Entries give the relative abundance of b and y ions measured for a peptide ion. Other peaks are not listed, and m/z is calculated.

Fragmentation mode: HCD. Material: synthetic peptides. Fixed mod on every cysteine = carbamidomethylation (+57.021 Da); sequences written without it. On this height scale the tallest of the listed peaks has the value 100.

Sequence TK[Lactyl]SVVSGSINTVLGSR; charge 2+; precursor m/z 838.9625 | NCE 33
175.119 20 y1
302.171 48 b2
319.172 5 y3
389.203 35 b3
432.257 11 y4
488.271 10 b4
531.325 4 y5
632.373 5 y6
746.416 11 y7
859.500 4 y8
946.532 14 y9
1003.553 41 y10
1090.585 100 y11
1189.654 82 y12
1288.722 21 y13
1375.754 73 y14

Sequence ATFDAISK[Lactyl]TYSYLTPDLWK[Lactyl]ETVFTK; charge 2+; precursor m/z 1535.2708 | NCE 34
173.092 30 b2
248.160 24 y2
395.229 80 y3
435.187 100 b4
494.297 24 y4
506.225 82 b5
595.345 27 y5
724.388 47 y6
924.504 30 y7
1435.747 85 y11
1536.794 33 y12

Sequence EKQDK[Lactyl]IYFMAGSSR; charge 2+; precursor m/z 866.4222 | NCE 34
175.119 42 y1
258.145 14 b2
262.151 7 y2
386.203 15 b3
406.204 19 y4
477.242 23 y5
501.230 5 b4
608.282 23 y6
701.346 7 b5
755.350 39 y7
814.430 7 b6
918.414 100 y8
1031.498 61 y9
1231.614 39 y10
1346.641 42 y11
1474.699 34 y12

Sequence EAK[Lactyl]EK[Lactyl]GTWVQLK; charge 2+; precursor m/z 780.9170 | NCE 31
147.113 48 y1
201.087 10 b2
260.197 38 y2
388.255 50 y3
401.203 65 b3
487.324 31 y4
516.298 1 y8^2
537.759 1 b8^2
580.819 4 y9^2
587.293 3 b9^2
673.403 29 y5
680.877 17 y10^2
707.864 1 b11^2
730.362 5 b5
774.451 21 y6
787.383 1 b6
831.472 100 y7
888.431 1 b7
1031.588 43 y8
1160.631 40 y9
1173.579 1 b9
1360.747 6 y10

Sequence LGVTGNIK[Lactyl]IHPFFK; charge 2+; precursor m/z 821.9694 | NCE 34
147.113 13 y1
171.113 5 b2
270.181 3 b3
294.181 15 y2
371.229 9 b4
428.250 3 b5
542.293 16 b6
1101.646 100 y8

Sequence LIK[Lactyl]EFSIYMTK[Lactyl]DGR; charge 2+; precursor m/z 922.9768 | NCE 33
175.119 7 y1
227.175 8 b2
232.140 43 y2
347.167 10 y3
427.292 36 b3
547.283 12 y4
556.334 11 b4
648.331 23 y5
703.403 2 b5
779.372 38 y6
790.435 2 b6
942.435 100 y7
1055.519 41 y8
1142.551 87 y9
1289.620 90 y10
1418.662 76 y11
1618.778 37 y12

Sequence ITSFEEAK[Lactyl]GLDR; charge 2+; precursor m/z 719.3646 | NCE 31
175.119 35 y1
215.139 33 b2
290.146 16 y2
302.171 5 b3
403.230 10 y3
460.251 59 y4
495.249 1 y8^2
574.795 1 b10^2
612.299 2 y10^2
660.367 38 y5
707.325 3 b6
731.405 50 y6
778.362 6 b7
860.447 60 y7
989.490 57 y8
1136.558 35 y9
1223.590 100 y10
1324.638 13 y11

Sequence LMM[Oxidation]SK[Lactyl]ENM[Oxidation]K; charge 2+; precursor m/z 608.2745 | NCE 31
147.113 71 y1
245.132 79 b2
294.148 19 y2
369.179 4 y5^2
392.167 22 b3
408.191 30 y3
412.695 5 y6^2
479.199 1 b4
486.212 40 y7^2
537.234 64 y4
551.732 33 y8^2
679.315 2 b5
737.350 34 y5
808.358 5 b6
824.382 100 y6
971.417 93 y7
1102.458 21 y8